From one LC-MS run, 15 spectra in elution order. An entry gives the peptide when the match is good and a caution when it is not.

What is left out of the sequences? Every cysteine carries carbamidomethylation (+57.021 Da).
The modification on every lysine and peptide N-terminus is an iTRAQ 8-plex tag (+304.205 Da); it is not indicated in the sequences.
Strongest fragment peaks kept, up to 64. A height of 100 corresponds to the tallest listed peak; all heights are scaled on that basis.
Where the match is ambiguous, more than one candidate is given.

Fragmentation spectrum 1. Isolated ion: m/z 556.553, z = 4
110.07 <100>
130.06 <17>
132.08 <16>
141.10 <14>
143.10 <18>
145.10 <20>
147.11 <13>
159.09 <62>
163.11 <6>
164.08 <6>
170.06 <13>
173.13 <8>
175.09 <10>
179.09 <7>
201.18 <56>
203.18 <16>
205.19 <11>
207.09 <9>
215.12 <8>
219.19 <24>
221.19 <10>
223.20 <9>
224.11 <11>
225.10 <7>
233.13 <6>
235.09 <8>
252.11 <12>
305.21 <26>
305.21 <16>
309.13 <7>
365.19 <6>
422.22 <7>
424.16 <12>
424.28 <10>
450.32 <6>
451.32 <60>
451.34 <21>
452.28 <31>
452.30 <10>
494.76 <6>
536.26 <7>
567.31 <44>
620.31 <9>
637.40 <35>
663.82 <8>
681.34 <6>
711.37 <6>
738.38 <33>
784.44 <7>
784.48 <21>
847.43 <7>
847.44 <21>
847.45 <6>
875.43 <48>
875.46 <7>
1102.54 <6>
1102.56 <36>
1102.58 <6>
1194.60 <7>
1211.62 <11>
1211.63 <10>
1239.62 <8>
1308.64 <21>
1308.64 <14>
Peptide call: FN(+0.98)GGGHINHSIFWK (99%)
Mods: deamidation on N2 | Molecular formula: C90[13C]14H151N27[15N]2O25 | Bond coverage: 12 of 13
Peak identities: y1 +K = 451.32, y2 +W = 637.40, y3 +F = 784.48, b1 +F = 452.28, b2 +N(+0.98) = 567.31, b4 +GG = 681.34, b5 +G = 738.38, b6 +H = 875.43, b7(2+) +I = 494.76, b8 +N = 1102.56, b9 +H = 1239.62, b9(2+) = 620.31, b10(2+) +S = 663.82, b10-18 = 1308.64, b11-18(2+) = 711.37, a1 = 424.28, a6 = 847.44, a9 = 1211.62, internal HS-18 = 207.09, internal NH-28 = 224.11, internal HS = 225.10, internal NH = 252.11, internal HIN = 365.19, imm H = 110.07, imm W = 159.09, cleaved tag = 305.21

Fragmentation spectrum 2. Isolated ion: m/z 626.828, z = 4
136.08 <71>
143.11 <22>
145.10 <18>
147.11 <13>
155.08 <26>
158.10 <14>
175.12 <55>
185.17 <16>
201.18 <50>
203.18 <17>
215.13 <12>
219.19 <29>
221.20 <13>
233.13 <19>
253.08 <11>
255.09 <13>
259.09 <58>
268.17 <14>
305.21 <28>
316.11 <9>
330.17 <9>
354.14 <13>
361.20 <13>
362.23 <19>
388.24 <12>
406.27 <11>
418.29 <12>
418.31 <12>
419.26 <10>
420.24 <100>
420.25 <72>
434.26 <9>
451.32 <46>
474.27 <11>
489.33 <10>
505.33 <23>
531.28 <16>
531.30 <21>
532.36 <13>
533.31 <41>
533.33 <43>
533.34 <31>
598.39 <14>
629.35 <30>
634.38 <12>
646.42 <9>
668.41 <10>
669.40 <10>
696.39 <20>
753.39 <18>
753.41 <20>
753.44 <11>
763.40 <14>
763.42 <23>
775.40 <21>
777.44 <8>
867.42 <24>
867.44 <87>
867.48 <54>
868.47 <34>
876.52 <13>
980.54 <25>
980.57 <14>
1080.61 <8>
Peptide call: DLYGNIVLSGGSTM(+15.99)FPGIADR isolated at M+1 (98%)
Mods: oxidation on M14 | Molecular formula: C103[13C]7H175N28[15N]O35S | Bond coverage: 10 of 20
Peak identities: y1 +R = 175.12, y4 +IAD = 474.27, y5 +G = 531.28, y7 +FP = 775.40, b1 +D = 420.24, b2 +L = 533.33, b3 +Y = 696.39, b4 +G = 753.41, b5 +N = 867.44, b6 +I = 980.54, a2 = 505.33, imm Y = 136.08, cleaved tag = 305.21

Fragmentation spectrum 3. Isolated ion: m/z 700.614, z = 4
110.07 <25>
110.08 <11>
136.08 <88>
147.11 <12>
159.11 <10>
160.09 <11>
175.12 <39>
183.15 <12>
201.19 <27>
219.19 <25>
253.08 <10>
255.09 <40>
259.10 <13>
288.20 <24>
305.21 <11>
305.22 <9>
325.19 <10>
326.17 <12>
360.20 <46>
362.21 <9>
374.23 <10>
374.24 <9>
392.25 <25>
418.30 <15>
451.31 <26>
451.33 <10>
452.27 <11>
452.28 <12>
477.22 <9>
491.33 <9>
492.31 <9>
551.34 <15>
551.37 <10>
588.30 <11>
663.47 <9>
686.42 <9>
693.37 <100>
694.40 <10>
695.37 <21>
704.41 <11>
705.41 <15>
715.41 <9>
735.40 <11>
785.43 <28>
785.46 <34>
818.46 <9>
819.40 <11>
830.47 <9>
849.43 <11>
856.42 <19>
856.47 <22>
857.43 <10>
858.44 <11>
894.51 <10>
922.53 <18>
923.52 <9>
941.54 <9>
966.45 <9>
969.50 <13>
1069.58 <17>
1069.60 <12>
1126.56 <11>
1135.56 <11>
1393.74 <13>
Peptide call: FVYAHFPIN(+0.98)ASISNNN(+0.98)SSIEIR (15%); or FVYAHFPINASISNN(+0.98)N(+0.98)SSIEIR (15%); or FVYAHFPINASISN(+0.98)NN(+0.98)SSIEIR (15%); or FVYAHFPIN(+0.98)ASISN(+0.98)NNSSIEIR (10%)
Peak identities under the best match: y1 +R = 175.12, y2 +I = 288.20, y6 = 704.41, b1 +F = 452.28, b2 +V = 551.34, b4 +YA = 785.46, b6 +HF = 1069.58, b18(2+) = 1135.56, y16-17(2+) = 857.43, b18-18(2+) = 1126.56, a3 = 686.42, internal PIN(+0.98) = 326.17, imm H = 110.07, imm Y = 136.08

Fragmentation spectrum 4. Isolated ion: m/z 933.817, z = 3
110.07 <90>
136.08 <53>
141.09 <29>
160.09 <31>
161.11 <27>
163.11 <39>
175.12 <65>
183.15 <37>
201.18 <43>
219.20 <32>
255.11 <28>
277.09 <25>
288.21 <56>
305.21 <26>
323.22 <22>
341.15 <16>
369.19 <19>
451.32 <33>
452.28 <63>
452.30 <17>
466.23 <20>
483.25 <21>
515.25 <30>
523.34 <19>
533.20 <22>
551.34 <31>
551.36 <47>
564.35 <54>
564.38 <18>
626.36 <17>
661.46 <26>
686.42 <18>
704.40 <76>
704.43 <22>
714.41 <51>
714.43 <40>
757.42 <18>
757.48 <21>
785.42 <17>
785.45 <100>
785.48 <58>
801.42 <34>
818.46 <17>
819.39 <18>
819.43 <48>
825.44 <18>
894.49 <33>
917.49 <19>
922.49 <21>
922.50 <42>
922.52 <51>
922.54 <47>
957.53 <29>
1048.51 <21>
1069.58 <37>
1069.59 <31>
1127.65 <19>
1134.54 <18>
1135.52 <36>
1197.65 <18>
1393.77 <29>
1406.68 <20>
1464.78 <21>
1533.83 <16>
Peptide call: FVYAHFPINASISNN(+0.98)N(+0.98)SSIEIR (90%); or FVYAHFPINASISN(+0.98)NN(+0.98)SSIEIR (5%)
Mods: deamidation on N15 and deamidation on N16 | Molecular formula: C119[13C]7H191N32[15N]O39 | Bond coverage: 13 of 21
Peak identities under the best match: y1 +R = 175.12, y2 +I = 288.21, y6 = 704.40, y7 +N(+0.98) = 819.43, y10 +SNN(+0.98) = 1135.52, y13 +ASI = 1406.68, b1 +F = 452.28, b2 +V = 551.34, b3 +Y = 714.41, b4 +A = 785.45, b5 +H = 922.50, b6 +F = 1069.58, b9 +PIN = 1393.77, b10 +A = 1464.78, b16(2+) = 1048.51, y7-18 = 801.42, b11-18 = 1533.83, a3 = 686.42, imm H = 110.07, imm Y = 136.08, cleaved tag = 305.21

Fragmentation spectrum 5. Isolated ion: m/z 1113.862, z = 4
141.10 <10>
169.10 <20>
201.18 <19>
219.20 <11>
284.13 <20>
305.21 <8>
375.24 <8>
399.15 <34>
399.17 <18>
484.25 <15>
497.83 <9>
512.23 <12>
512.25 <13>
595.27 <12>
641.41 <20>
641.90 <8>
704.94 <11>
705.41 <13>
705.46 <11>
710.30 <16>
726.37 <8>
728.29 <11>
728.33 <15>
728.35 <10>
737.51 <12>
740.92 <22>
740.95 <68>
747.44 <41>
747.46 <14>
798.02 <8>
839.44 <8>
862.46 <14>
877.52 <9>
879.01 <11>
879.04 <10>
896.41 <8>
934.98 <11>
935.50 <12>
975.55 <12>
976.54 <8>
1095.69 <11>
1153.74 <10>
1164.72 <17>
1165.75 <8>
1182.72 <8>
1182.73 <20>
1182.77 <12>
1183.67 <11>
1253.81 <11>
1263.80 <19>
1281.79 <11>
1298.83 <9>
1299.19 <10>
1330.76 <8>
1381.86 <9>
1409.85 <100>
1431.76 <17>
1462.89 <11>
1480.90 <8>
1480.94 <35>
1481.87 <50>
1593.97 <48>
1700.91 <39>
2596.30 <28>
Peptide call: KGSITSVQAIYVPADDLTDPAPATTFAHLDATTVLSR isolated at M+1 (90%)
Mods: only the fixed ones | Molecular formula: C184[13C]14H320N50[15N]2O63 | Bond coverage: 17 of 36
Peak identities: y3 +LSR = 375.24, y7 = 747.44, y8 +D = 862.46, y9 +L = 975.55, y13 = 1431.76, y16 +PAT = 1700.91, y18(2+) +PA = 934.98, y25 = 2596.30, b1 +K = 737.51, b4(2+) +GSI = 497.83, b5 +T = 1095.69, b6 +S = 1182.73, b7 +V = 1281.79, b7(2+) = 641.41, b8 +Q = 1409.85, b9 +A = 1480.90, b9(2+) = 740.95, b10 +I = 1593.97, b11(2+) +Y = 879.01, b6-18 = 1164.72, b7-18 = 1263.80, b9-18 = 1462.89, a7 = 1253.81, a8 = 1381.86, internal PA = 169.10, internal PAD = 284.13, internal PADD = 399.15, internal PADDL = 512.23, cleaved tag = 305.21

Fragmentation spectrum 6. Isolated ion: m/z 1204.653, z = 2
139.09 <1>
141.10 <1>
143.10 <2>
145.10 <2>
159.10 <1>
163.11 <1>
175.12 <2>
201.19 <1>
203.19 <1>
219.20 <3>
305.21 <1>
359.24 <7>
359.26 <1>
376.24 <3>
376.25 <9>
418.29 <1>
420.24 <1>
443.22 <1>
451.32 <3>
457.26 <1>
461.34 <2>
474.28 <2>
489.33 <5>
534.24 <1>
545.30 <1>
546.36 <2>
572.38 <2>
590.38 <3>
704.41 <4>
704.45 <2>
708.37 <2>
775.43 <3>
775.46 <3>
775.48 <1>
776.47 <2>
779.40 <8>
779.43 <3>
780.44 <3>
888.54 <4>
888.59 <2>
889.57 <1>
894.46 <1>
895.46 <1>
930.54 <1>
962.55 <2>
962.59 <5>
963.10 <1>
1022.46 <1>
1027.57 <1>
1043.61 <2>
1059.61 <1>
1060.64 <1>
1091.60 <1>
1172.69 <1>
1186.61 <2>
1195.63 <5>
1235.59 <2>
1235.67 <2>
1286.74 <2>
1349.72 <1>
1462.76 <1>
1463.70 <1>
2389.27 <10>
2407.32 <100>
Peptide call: ALTNAIGNLNVQDAYADALR isolated at M+1 (98%)
Mods: only the fixed ones | Molecular formula: C97[13C]7H171N30[15N]O34 | Bond coverage: 12 of 19
Peak identities: y3 +ALR = 359.24, y5 +AD = 545.30, y6 +Y = 708.37, y7 +A = 779.40, y11 = 1235.59, b1 +A = 376.25, b2 +L = 489.33, b3 +T = 590.38, b5 +NA = 775.46, b6 +I = 888.54, b8 +GN = 1059.61, b9 +L = 1172.69, b10 +N = 1286.74, b3-18 = 572.38, a2 = 461.34, precursor-17(2+) = 1195.63, cleaved tag = 305.21

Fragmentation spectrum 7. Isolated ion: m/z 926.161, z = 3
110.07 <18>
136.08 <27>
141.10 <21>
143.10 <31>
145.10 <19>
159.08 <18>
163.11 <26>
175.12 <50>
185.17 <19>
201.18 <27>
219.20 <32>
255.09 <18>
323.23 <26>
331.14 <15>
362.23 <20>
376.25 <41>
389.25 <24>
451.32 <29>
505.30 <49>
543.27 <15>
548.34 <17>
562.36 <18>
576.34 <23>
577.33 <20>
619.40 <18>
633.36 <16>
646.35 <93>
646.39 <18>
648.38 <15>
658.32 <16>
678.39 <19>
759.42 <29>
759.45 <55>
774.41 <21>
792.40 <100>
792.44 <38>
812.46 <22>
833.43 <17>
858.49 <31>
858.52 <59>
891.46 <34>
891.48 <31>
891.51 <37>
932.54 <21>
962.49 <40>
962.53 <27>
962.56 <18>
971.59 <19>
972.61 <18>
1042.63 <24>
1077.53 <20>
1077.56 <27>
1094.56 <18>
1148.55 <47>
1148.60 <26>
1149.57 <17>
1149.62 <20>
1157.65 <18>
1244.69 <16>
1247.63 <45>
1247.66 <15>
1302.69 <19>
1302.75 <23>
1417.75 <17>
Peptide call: AEATDVAN(+0.98)AVLDGSDAIVLGAETLR (98%)
Mods: deamidation on N8 | Molecular formula: C111[13C]7H198N31[15N]O44 | Bond coverage: 16 of 24
Peak identities: y3 +TLR = 389.25, y6 +GAE = 646.35, y8 +VL = 858.49, y9 +I = 971.59, y10 +A = 1042.63, y11 +D = 1157.65, y12 +S = 1244.69, b1 +A = 376.25, b2 +E = 505.30, b3 +A = 576.34, b5 +TD = 792.40, b6 +V = 891.48, b7 +A = 962.49, b8 +N(+0.98) = 1077.53, b9 +A = 1148.55, b10 +V = 1247.63, a3 = 548.34

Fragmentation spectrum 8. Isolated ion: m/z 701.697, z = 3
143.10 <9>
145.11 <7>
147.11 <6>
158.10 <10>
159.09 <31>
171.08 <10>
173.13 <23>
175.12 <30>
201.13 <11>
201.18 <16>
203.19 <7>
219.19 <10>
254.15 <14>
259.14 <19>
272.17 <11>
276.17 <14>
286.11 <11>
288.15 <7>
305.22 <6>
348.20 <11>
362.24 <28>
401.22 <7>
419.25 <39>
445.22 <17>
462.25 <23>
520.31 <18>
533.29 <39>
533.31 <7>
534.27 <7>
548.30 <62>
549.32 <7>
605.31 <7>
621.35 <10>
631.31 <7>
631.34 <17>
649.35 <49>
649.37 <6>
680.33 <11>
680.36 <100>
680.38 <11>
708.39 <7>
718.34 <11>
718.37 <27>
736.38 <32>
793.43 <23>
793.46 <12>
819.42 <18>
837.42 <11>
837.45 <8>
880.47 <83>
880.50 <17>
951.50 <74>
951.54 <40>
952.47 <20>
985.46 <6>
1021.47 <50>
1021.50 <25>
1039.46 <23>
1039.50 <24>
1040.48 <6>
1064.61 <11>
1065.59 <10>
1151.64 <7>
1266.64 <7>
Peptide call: GGETSTN(+0.98)SIASIFAWTR (99%)
Mods: deamidation on N7 | Molecular formula: C85[13C]7H143N24[15N]O31 | Bond coverage: 16 of 16
Peak identities: y1 +R = 175.12, y2 +T = 276.17, y3 +W = 462.25, y4 +A = 533.29, y5 +F = 680.36, y6 +I = 793.43, y7 +S = 880.47, y8 +A = 951.50, y9 +I = 1064.61, y10 +S = 1151.64, y11 +N(+0.98) = 1266.64, b1 +G = 362.24, b2 +G = 419.25, b3 +E = 548.30, b4 +T = 649.35, b5 +S = 736.38, b6 +T = 837.42, b7 +N(+0.98) = 952.47, b8 +S = 1039.50, y1-17 = 158.10, y2-17 = 259.14, y3-17 = 445.22, b4-18 = 631.34, b5-18 = 718.37, b6-18 = 819.42, b8-18 = 1021.47, a3 = 520.31, a4 = 621.35, a5 = 708.39, internal SI-28 = 173.13, internal SI = 201.13, imm W = 159.09, cleaved tag = 305.22

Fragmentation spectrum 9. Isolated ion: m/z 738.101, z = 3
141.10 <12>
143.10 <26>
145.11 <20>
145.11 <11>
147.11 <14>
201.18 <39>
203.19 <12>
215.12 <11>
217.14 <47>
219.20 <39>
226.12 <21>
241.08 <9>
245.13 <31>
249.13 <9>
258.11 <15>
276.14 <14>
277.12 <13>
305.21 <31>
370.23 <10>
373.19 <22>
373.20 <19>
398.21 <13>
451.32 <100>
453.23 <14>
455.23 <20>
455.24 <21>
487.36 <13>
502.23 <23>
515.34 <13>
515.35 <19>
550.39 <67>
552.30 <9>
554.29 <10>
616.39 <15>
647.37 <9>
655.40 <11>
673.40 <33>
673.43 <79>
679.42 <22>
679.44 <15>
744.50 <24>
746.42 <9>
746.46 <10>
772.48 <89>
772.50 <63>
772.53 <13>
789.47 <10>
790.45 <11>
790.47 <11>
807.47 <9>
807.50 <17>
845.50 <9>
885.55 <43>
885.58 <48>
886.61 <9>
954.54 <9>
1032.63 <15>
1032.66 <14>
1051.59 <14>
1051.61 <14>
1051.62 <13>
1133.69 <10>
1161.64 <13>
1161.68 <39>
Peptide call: PLTGVIFEPFQEVK (99%)
Mods: only the fixed ones | Molecular formula: C91[13C]14H166N22[15N]2O27 | Bond coverage: 12 of 13
Peak identities: y1 +K = 451.32, y2 +V = 550.39, y3 +E = 679.42, y4 +Q = 807.50, y5 +F = 954.54, y6 +P = 1051.61, b2 +PL = 515.35, b3 +T = 616.39, b4 +G = 673.43, b5 +V = 772.48, b6 +I = 885.58, b7 +F = 1032.63, b8 +E = 1161.68, y4-18 = 789.47, y4-17 = 790.45, b4-18 = 655.40, a2 = 487.36, a8 = 1133.69, internal PFQ = 373.19, internal EPFQ = 502.23, cleaved tag = 305.21

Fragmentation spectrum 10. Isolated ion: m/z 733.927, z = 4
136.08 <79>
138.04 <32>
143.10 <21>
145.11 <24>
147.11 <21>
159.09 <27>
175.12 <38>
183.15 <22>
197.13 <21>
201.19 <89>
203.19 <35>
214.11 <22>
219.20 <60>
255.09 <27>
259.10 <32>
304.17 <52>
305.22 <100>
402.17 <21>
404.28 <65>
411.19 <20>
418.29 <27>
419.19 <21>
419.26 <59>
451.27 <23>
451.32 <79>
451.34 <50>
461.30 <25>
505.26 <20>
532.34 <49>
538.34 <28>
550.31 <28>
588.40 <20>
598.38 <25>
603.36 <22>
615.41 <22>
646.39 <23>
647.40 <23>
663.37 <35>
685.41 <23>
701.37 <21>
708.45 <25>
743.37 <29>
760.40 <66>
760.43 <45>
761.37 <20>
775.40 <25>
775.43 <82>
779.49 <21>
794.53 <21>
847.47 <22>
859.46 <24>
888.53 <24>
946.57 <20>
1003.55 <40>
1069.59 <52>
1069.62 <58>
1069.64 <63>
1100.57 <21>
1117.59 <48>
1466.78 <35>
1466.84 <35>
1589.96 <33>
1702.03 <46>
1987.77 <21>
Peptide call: VQNEIDNILSKPIVPPDLYR isolated at M+1 (99%)
Mods: only the fixed ones | Molecular formula: C119[13C]14H219N33[15N]2O38 | Bond coverage: 13 of 19
Peak identities: y1 +R = 175.12, y3 +LY = 451.27, y6 +PPD = 760.40, y7 +V = 859.46, y9 +PI = 1069.62, y12 +LSK = 1702.03, b1 +V = 404.28, b2 +Q = 532.34, b3 +N = 646.39, b4 +E = 775.43, b5 +I = 888.53, b6 +D = 1003.55, b7 +N = 1117.59, y6-17 = 743.37, b7-17 = 1100.57, imm Y = 136.08, b3 M+1 = 647.40

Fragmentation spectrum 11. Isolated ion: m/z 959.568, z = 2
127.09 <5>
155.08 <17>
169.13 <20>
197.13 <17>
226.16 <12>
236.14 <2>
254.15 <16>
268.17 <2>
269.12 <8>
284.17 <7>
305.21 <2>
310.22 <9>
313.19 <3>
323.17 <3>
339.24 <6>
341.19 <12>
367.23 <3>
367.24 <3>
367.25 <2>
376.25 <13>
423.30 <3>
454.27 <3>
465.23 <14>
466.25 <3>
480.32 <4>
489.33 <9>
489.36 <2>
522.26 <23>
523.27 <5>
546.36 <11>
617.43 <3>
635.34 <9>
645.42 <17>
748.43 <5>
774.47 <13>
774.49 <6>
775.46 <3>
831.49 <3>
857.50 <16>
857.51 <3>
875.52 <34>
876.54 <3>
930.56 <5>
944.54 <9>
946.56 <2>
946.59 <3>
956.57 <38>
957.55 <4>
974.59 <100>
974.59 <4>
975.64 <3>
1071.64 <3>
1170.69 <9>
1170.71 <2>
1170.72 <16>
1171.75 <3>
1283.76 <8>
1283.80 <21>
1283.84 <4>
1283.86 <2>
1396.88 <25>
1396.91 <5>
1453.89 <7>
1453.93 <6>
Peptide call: ALGVETVPVLIGPVSY (99%)
Mods: only the fixed ones | Molecular formula: C83[13C]7H148N19[15N]O25 | Bond coverage: 13 of 15 | Cleavage: one end was not made by the enzyme
Peak identities: y2 +SY = 269.12, y4 +PV = 465.23, y5 +G = 522.26, y6 +I = 635.34, y7 +L = 748.43, y9 +PV = 944.54, b1 +A = 376.25, b2 +L = 489.33, b3 +G = 546.36, b4 +V = 645.42, b5 +E = 774.47, b6 +T = 875.52, b7 +V = 974.59, b8 +P = 1071.64, b9 +V = 1170.71, b10 +L = 1283.80, b11 +I = 1396.88, b12 +G = 1453.89, b6-18 = 857.50, b7-18 = 956.57, a4 = 617.43, a7 = 946.59, internal GP-28 = 127.09, internal GP = 155.08, internal VP-28 = 169.13, internal VP = 197.13, internal GPV = 254.15, internal PVL = 310.22, internal GPVS = 341.19, internal PVLI = 423.30, internal PVLIG = 480.32, cleaved tag = 305.21

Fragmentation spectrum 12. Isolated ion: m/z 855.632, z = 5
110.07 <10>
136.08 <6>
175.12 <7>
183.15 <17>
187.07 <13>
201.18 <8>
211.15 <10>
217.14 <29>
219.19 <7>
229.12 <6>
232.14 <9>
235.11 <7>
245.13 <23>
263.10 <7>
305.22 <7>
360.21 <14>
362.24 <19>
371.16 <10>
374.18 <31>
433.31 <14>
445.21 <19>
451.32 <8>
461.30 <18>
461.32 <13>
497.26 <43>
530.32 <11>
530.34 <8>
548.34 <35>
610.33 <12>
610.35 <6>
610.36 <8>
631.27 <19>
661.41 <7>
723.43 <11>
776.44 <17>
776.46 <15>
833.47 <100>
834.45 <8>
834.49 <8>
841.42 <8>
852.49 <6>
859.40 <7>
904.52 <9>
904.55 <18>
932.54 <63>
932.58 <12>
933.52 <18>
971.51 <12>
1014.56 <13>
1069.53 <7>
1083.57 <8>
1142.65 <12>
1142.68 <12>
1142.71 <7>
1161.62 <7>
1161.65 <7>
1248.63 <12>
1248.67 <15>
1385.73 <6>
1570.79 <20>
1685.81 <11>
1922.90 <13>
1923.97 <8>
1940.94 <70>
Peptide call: GVSIDGVPLPFEAGEIDFGEPGTN(+0.98)GQHSFYQLIHQGR (90%)
Mods: deamidation on N24 | Molecular formula: C185[13C]7H285N50[15N]O60 | Bond coverage: 20 of 36
Peak identities: y2 +GR = 232.14, y3 +Q = 360.21, y4 +H = 497.26, y5 +I = 610.33, y6 +L = 723.43, y8 +YQ = 1014.56, y9 +F = 1161.62, y10 +S = 1248.63, y11 +H = 1385.73, y13 +GQ = 1570.79, y14 +N(+0.98) = 1685.81, y17 +PGT = 1940.94, b1 +G = 362.24, b2 +V = 461.30, b3 +S = 548.34, b4 +I = 661.41, b5 +D = 776.44, b6 +G = 833.47, b7 +V = 932.54, b9 +PL = 1142.68, y7-17 = 834.45, y17-18 = 1922.90, b3-18 = 530.32, a2 = 433.31, internal PL-28 = 183.15, internal GE = 187.07, internal PL = 211.15, internal PF-28 = 217.14, internal ID = 229.12, internal SF = 235.11, internal PF = 245.13, internal DF = 263.10, internal PFEA = 445.21, imm H = 110.07, imm Y = 136.08, cleaved tag = 305.22

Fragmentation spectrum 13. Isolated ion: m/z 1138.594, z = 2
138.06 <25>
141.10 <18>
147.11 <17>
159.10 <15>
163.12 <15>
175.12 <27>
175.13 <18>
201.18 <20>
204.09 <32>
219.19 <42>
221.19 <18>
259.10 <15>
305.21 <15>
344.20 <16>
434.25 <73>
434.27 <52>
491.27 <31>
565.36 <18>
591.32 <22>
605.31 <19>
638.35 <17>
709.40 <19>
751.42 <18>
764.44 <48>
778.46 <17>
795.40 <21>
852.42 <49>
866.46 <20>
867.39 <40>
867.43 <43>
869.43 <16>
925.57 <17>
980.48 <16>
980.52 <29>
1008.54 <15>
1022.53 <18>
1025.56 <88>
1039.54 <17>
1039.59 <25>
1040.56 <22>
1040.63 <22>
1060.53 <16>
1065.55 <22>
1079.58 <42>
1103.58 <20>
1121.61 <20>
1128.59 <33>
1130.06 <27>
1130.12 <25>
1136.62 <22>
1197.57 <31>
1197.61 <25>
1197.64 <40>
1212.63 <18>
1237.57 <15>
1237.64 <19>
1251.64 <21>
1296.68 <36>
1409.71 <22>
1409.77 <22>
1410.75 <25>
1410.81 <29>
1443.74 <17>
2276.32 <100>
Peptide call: EGNFDLVGN(+0.98)NFPVFFVR (98%)
Mods: deamidation on N9 | Molecular formula: C100[13C]7H154N25[15N]O29 | Bond coverage: 9 of 16
Peak identities: y1 +R = 175.12, y6 = 764.44, y8 +NF = 1025.56, y10 +GN(+0.98) = 1197.61, y11 +V = 1296.68, y12 +L = 1409.77, b1 +E = 434.25, b2 +G = 491.27, b3 +N = 605.31, b5 +FD = 867.43, b7 +LV = 1079.58, y8-17 = 1008.54, precursor-17(2+) = 1130.06, cleaved tag = 305.21

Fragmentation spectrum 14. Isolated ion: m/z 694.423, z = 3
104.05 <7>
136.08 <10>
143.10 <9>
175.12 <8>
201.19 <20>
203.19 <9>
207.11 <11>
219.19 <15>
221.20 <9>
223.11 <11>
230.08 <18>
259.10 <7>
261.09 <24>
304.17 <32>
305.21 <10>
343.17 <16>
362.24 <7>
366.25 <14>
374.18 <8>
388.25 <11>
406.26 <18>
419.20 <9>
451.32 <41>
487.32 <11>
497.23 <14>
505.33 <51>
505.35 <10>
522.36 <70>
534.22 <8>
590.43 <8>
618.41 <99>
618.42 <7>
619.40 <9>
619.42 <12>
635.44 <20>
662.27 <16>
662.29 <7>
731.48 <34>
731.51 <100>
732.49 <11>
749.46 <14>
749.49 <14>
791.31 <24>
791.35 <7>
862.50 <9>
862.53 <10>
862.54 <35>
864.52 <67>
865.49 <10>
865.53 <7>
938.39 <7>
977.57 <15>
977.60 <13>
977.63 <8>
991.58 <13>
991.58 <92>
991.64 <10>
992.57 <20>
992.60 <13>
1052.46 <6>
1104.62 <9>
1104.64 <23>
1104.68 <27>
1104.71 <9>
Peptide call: TVLIMELIN(+0.98)NIAK (98%)
Mods: deamidation on N9 | Molecular formula: C80[13C]14H165N21[15N]2O26S | Bond coverage: 12 of 12
Peak identities: y1 +K = 451.32, y2 +A = 522.36, y3 +I = 635.44, y4 +N = 749.49, y5 +N(+0.98) = 864.52, y6 +I = 977.60, b1 +T = 406.26, b2 +V = 505.33, b3 +L = 618.41, b4 +I = 731.51, b5 +M = 862.54, b6 +E = 991.58, b7 +L = 1104.68, y4-18 = 731.48, b2-18 = 487.32, a3 = 590.43, internal ME = 261.09, imm M = 104.05, cleaved tag = 305.21

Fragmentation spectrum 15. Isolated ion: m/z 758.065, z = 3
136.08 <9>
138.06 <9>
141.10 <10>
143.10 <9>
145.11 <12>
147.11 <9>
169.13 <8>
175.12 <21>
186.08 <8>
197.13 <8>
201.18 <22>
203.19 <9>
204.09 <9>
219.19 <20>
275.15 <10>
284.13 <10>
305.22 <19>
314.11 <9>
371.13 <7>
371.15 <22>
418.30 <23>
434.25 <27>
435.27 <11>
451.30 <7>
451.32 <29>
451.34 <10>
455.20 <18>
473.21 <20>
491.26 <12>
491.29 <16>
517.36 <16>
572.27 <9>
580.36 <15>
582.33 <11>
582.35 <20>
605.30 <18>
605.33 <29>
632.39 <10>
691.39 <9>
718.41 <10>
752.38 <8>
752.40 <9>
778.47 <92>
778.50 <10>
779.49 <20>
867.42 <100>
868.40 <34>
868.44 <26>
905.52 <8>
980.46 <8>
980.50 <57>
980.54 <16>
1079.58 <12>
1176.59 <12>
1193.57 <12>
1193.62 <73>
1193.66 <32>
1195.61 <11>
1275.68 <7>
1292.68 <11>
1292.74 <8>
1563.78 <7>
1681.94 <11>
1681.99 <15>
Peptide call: EGNFDLVGN(-17.03)NFPVFFIR (35%); or EGNFDLVGNN(-17.03)FPVFFIR (35%)
Peak identities under the best match: y1 +R = 175.12, y3 +FI = 435.27, y4 +F = 582.33, y6 +PV = 778.47, y10 = 1193.62, y11 +V = 1292.68, b1 +E = 434.25, b2 +G = 491.29, b3 +N = 605.33, b4 +F = 752.38, b5 +D = 867.42, b6 +L = 980.50, b7 +V = 1079.58, y10-17 = 1176.59, internal PV-28 = 169.13, internal PV = 197.13, cleaved tag = 305.22

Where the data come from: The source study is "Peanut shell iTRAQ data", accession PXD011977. Sample from Arachis hypogaea. Sample conditions: run type: fraction series; material: shell; extract: high-pH reversed-phase peptide fraction; itraq channels: mixed treatment conditions. Digest: trypsin. Source instrument: TripleTOF 5600.